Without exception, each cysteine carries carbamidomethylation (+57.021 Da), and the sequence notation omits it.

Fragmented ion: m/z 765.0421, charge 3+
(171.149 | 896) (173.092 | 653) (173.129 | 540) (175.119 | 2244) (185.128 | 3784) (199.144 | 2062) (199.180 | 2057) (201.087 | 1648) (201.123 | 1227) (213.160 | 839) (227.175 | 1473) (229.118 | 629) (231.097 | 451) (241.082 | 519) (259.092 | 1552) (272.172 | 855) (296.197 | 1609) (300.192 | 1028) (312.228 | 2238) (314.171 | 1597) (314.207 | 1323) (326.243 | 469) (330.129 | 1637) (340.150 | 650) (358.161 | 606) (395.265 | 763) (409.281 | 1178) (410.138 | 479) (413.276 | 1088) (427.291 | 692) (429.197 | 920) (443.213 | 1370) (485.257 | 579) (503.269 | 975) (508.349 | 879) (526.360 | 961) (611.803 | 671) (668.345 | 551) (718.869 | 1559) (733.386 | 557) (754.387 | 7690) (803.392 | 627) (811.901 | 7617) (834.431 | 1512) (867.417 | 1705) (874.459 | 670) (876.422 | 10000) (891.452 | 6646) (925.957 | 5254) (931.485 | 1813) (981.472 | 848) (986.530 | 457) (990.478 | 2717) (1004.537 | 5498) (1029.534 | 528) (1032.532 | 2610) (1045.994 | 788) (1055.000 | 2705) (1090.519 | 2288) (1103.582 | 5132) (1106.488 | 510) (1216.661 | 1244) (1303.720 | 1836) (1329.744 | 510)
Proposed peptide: IAEEVEN[Deamidated]ATIVFVVCDRGDR 99%
Formula: C97H157N27O35S | Theoretical neutral mass: 2292.1056 Da | Intensity explained: 62% | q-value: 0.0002 | Taxon: Cupriavidus necator | Neutral mass: 2292.104 Da | Order taken from the database: V11-D16, R17-D19
Annotation:
175.12 → y1+
503.27 → y4+
611.80 → y10++
668.35 → y11++
718.87 → y12++
754.39 → y13++
811.90 → y14++
876.42 → y15++
925.96 → y16++
990.48 → y17++
1055.00 → y18++
1090.52 → y19++
185.13 → b2+
314.17 → b3+
443.21 → b4+
485.26 → y4-H2O+
803.39 → y14-NH3++
867.42 → y15-H2O++
981.47 → y17-H2O++
1045.99 → y18-H2O++
171.15 → int VV-CO
173.09 → int AT
199.14 → int VV
201.09 → int AE
201.12 → int EV-CO
213.16 → int IV
229.12 → int EV
231.10 → int EE-CO
241.08 → int EE-H2O
259.09 → int EE
296.20 → int TIV-H2O
314.21 → int TIV
330.13 → int AEE
340.15 → int EEV-H2O
358.16 → int EEV
429.20 → int AEEV

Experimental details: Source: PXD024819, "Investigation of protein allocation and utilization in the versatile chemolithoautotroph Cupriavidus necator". The sample analysed here came from Cupriavidus necator H16. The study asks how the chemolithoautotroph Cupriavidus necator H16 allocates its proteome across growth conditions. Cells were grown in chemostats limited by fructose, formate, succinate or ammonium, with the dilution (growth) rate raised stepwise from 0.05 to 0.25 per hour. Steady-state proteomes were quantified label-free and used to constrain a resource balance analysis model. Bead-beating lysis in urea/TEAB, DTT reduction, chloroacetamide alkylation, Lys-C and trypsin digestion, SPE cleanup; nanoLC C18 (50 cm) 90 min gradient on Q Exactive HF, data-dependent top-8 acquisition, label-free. Sample details: strain: H16 (DSM 428); genome: GCA_000009285.2; material: whole cells; setting: chemostat steady state; medium: minimal medium, ammonium limitation (fructose carbon source); dilution rate: 0.20 per hour. Digestion of the proteins employed trypsin. Acquisition details: instrument Q Exactive HF, fragmentation HCD.